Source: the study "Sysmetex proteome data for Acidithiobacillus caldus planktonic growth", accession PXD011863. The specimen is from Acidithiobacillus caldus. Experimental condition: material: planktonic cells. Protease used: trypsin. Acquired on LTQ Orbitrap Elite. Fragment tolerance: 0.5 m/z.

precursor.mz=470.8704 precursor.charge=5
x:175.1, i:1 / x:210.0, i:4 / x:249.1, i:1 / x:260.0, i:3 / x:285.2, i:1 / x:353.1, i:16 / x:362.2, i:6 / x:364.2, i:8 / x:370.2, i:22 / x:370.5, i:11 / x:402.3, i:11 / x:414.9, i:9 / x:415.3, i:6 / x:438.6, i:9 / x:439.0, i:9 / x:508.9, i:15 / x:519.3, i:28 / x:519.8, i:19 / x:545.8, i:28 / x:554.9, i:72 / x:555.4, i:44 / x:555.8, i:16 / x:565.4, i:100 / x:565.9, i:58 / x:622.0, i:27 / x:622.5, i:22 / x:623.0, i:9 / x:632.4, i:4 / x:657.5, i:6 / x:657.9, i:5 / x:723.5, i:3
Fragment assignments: 362.2: y7++, 519.3: y10++, 554.9: y11++, 370.2: y11+++, 508.9: b10++, 565.4: b11++, 622.0: b12++, 414.9: b12+++, 657.5: b13++, 438.6: b13+++, 545.8: y11-H2O++
Peptide call: ALHLKEPVGALIASVQPHEAAAK
Assignment confidence: low